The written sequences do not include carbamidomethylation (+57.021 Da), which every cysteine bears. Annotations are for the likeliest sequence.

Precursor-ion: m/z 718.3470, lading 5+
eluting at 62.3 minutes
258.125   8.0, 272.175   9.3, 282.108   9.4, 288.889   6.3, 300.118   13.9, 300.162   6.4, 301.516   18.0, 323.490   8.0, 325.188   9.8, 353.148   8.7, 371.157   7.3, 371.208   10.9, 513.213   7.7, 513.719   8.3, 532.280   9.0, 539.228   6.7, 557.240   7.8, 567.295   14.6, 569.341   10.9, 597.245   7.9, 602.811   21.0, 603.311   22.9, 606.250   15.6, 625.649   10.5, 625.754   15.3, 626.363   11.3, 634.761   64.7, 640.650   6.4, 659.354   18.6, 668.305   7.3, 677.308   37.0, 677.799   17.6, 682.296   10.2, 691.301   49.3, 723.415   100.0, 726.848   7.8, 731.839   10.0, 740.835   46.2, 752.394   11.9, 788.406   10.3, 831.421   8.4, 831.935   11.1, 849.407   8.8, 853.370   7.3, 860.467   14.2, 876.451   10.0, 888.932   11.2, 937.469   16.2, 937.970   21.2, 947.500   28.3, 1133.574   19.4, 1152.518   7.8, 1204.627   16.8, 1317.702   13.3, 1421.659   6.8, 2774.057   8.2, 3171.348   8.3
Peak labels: 723.415 = y7, 634.761 = b12^2+, 691.301 = b13^2+, 740.835 = b14^2+, 947.500 = y9, 603.311 = y11^2+ M+1, 937.970 = y17^2+ M+1, 602.811 = y11^2+, 1133.574 = y10, 659.354 = y12^2+, 1204.627 = y11, 937.469 = y17^2+, 606.250 = b11^2+, 625.754 = b12-H2O^2+, 567.295 = y10^2+, 860.467 = y8, 300.118 = int. SPD, 1317.702 = y12, 752.394 = y13^2+, 626.363 = y6, 888.932 = y16^2+, 371.208 = int. AWI, 569.341 = y5, 682.296 = b13-H2O^2+, 731.839 = b14-H2O^2+, 282.108 = int. SPD-H2O, 831.421 = y15^2+, 513.719 = b9^2+ M+1, 258.125 = int. AW, 597.245 = b11-H2O^2+, 513.213 = b9^2+, 853.370 = b7, 371.157 = int. PDSA
Call: EVDRSEHGDADGLVFSPDSAWIAWSHPGPSPLR
Estimated confidence: weak, 50%
Also possible: EVDRSEHGDADGLVFSPDSAWLAWSHPGPSPLR, weak, 50%
Leucine and isoleucine cannot be told apart here.
Measured neutral mass: 3586.699 Da

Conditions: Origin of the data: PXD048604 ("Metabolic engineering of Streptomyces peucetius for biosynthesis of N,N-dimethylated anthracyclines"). The specimen is from Streptomyces peucetius subsp. caesius. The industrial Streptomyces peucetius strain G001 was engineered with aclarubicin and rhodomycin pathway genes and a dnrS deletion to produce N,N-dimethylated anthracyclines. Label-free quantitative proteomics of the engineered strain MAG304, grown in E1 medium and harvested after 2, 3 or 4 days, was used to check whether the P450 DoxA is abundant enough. The proteins underwent trypsin digestion. The fragmentation method was HCD, and the measurements were made on Q Exactive HF.